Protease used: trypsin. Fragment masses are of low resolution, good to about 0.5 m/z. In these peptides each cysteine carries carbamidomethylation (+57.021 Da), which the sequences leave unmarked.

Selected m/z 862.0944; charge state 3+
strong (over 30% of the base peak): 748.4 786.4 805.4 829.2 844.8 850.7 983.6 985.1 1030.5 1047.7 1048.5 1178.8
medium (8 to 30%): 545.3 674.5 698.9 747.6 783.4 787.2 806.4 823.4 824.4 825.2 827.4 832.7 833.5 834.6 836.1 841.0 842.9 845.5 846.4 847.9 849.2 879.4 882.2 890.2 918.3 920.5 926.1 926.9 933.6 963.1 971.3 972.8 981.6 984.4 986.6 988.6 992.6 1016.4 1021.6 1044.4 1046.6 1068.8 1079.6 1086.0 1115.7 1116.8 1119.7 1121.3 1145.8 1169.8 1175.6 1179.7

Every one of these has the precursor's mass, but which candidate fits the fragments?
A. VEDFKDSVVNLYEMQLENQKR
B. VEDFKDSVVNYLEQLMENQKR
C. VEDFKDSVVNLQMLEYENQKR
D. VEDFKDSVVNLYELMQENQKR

Option B. The counts of b and y ions that match are 14 for A, 17 for B, 12 for C and 14 for D.

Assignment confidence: 99%
Peak annotations: [(545.3, "y4"), (674.5, "y5 +E"), (805.4, "y6 +M"), (918.3, "y7 +L"), (1046.6, "y8 +Q"), (1175.6, "y9 +E"), (783.4, "y12^2+ +NYL"), (926.1, "y15^2+ +SVV"), (983.6, "y16^2+ +D"), (1047.7, "y17^2+ +K"), (1121.3, "y18^2+ +F"), (1178.8, "y19^2+ +D"), (786.4, "y19^3+"), (829.2, "y20^3+ +E"), (920.5, "b8"), (806.4, "y6 13C")]